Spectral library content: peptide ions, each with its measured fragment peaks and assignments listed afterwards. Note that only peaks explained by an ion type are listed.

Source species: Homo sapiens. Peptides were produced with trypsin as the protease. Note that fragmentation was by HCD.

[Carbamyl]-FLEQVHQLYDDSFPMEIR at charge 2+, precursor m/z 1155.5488
(110.072 m/z, 37) immonium H
(120.081 m/z, 43) immonium F
(136.076 m/z, 20) immonium Y
(163.087 m/z, 19) a1
(175.119 m/z, 55) y1
(191.082 m/z, 41) b1
(243.133 m/z, 22) int(LE)
(258.110 m/z, 23) int(EQ)
(266.125 m/z, 26) int(HQ)
(288.203 m/z, 65) y2
(304.166 m/z, 57) b2
(371.193 m/z, 34) int(LEQ)
(433.208 m/z, 59) b3
(561.266 m/z, 30) b4
(645.339 m/z, 100) y5
(660.335 m/z, 25) b5
(792.407 m/z, 23) y6
(797.394 m/z, 34) b6
(825.882 m/z, 55) y13 2+
(879.440 m/z, 100) y7
(925.453 m/z, 38) b7
(994.468 m/z, 57) y8
(1038.537 m/z, 26) b8
(1109.494 m/z, 44) y9
(1147.034 m/z, 74) precursor-NH3 2+
(1272.557 m/z, 75) y10
(1385.645 m/z, 77) y11
(1496.678 m/z, 24) y12-NH3
(1513.700 m/z, 45) y12
(1650.765 m/z, 66) y13
Estimated probability: 0.99

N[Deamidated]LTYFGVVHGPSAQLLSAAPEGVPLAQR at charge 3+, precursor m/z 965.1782
(201.123 m/z, 15) a2
(227.103 m/z, 12) int(PE)
(229.118 m/z, 13) b2
(284.124 m/z, 13) int(PEG)
(312.155 m/z, 19) b3-H2O
(330.166 m/z, 19) b3
(383.193 m/z, 23) int(PEGV)
(475.220 m/z, 22) b4-H2O
(483.772 m/z, 70) y9 2+
(519.293 m/z, 15) y10 2+
(584.352 m/z, 100) y5
(640.300 m/z, 9) b5
(736.865 m/z, 27) b14 2+
(740.442 m/z, 49) y7
(784.406 m/z, 10) b15-H2O 2+
(793.406 m/z, 34) b15 2+
(849.951 m/z, 11) b16 2+
(850.448 m/z, 13) b16 2+ iso1
(869.485 m/z, 17) y8
(884.459 m/z, 10) b17-H2O 2+
(884.961 m/z, 13) b17-NH3 2+
(1032.525 m/z, 9) b9
(1033.529 m/z, 9) b9 iso1
(1037.573 m/z, 76) y10
(1108.610 m/z, 34) y11
(1195.642 m/z, 55) y12
(1308.722 m/z, 14) y13
(1344.671 m/z, 10) b13
(1345.667 m/z, 10) b13 iso1
(1472.722 m/z, 22) b14
(1585.793 m/z, 14) b15
(1927.995 m/z, 22) b19
Estimated probability: 0.99